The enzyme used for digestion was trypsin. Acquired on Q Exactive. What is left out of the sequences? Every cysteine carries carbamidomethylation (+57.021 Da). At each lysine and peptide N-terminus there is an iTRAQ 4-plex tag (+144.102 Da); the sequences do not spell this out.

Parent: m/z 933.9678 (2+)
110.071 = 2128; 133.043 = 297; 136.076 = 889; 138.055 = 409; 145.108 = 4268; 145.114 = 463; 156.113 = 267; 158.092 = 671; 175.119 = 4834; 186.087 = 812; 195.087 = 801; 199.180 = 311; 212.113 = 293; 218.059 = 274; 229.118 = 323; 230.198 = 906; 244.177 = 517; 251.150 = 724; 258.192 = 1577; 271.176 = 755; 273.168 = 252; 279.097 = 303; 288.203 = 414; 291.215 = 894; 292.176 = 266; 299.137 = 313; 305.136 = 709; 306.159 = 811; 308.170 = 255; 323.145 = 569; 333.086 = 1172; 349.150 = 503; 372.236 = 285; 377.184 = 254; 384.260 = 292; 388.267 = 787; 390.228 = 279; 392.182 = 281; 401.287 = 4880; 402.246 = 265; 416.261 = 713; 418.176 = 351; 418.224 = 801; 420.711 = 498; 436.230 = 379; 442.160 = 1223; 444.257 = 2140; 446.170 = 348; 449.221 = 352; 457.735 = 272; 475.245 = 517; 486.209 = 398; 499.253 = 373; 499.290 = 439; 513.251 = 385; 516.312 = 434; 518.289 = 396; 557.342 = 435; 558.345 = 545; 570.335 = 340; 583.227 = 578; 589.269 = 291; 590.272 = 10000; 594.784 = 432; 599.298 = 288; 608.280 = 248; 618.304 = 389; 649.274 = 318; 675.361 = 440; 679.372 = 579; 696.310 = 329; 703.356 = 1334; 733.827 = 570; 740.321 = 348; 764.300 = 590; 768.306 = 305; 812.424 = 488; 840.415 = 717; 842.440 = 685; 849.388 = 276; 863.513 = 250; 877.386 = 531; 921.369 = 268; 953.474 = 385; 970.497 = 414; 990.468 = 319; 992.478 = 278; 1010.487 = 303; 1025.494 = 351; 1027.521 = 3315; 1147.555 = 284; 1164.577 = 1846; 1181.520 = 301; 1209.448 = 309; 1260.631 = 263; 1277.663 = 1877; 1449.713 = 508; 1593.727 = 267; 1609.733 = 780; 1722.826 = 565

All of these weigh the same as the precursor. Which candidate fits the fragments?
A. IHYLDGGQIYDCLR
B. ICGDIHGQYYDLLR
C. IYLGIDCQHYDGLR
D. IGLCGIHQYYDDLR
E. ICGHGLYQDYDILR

B. Matched b and y ions stand at 4 for A, 23 for B, 4 for C, 4 for D and 12 for E.

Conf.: secure, 99%
Assigned peaks: y1 +R = 175.12, y2 +L = 288.20, y3 +L = 401.29, y4 +D = 516.31, y5 +Y = 679.37, y6 +Y = 842.44, y7 +Q = 970.50, y8 +G = 1027.52, y9 +H = 1164.58, y10 +I = 1277.66, y12 +GD = 1449.71, y13 +C = 1609.73, b1 +I = 258.19, b2 +C = 418.22, b3 +G = 475.25, b4 +D = 590.27, b5 +I = 703.36, b6 +H = 840.42, b7²⁺ +G = 449.22, b8 +Q = 1025.49, b8²⁺ = 513.25, b9²⁺ +Y = 594.78, b11²⁺ +YD = 733.83, y1-NH3 = 158.09, y2-NH3 = 271.18, y3-NH3 = 384.26, y4-NH3 = 499.29, y7-NH3 = 953.47, y8-NH3 = 1010.49, y9-NH3 = 1147.56, y10-NH3 = 1260.63, a1 = 230.20, a2 = 390.23, a5 = 675.36, a6 = 812.42, GQ internal = 186.09, HG internal = 195.09, CG internal = 218.06, DI internal = 229.12, IH internal = 251.15, YD internal = 279.10, IHG internal = 308.17, HGQ internal = 323.15, CGD internal = 333.09, GQY internal = 349.15, YDL internal = 392.18, IHGQ internal = 436.23, YYD internal = 442.16, CGDI internal = 446.17, HGQY internal = 486.21, immonium H = 110.07, immonium C(cam) = 133.04, immonium Y = 136.08, tag ion = 145.11